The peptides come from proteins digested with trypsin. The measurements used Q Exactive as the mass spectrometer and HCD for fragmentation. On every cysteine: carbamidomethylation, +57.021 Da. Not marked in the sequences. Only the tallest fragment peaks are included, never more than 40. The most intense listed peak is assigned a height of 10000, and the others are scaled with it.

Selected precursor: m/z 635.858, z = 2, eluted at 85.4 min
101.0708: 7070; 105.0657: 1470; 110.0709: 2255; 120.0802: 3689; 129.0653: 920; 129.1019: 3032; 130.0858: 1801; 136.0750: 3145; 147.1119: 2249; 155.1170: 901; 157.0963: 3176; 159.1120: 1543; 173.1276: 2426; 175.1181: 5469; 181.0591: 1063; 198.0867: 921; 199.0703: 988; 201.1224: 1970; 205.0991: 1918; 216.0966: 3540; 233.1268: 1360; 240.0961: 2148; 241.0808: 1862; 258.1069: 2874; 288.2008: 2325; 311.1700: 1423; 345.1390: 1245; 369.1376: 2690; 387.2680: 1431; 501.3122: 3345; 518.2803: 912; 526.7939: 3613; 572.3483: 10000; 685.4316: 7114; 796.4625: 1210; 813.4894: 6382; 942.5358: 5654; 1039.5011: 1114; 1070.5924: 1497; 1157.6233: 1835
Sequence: ISQEQLANVLR - almost certain, 99%
Matched intensity: 67%
Fragment matches: immonium Q (101.0708), a2 (173.1276), y1 (175.1181), int SQ-H2O (198.0867), b2 (201.1224), int SQ (216.0966), int QE-H2O (240.0961), int QE (258.1069), y2 (288.2008), b3-H2O (311.1700), int SQE (345.1390), y3 (387.2680), y4 (501.3122), y9-H2O²⁺ (526.7939), y5 (572.3483), y6 (685.4316), y7-NH3 (796.4625), y7 (813.4894), y8 (942.5358), y9 (1070.5924), y10 (1157.6233)